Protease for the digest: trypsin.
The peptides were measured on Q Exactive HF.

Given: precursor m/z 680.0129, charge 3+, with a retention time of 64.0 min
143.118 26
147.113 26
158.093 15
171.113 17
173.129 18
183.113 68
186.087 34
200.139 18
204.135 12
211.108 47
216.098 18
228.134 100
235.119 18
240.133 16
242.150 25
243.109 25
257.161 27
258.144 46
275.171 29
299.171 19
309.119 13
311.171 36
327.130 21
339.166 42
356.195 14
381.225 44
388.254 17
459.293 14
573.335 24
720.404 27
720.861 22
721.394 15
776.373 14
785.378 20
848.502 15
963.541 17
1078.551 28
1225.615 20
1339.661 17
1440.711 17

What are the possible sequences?
LNAGIETNFDDKFNALQK
Estimated confidence: confident

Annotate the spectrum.
143.12: int(GI-CO) | 147.11: y1 | 158.09: int(NA-CO) | 171.11: int(GI) | 186.09: int(NA) | 200.14: a2 | 211.11: b2-NH3 | 216.10: int(TN) | 228.13: b2 | 242.15: int(LQ) | 243.11: int(NAG) | 257.16: y2-H2O | 258.14: y2-NH3 | 275.17: y2 | 299.17: b3 | 339.17: b4-NH3 | 356.20: b4 | 388.25: y3 | 459.29: y4 | 573.34: y5 | 720.40: y6 | 720.86: y12²⁺ | 776.37: y13-H2O²⁺ | 785.38: y13²⁺ | 848.50: y7 | 1078.55: y9 | 1225.62: y10 | 1339.66: y11 | 1440.71: y12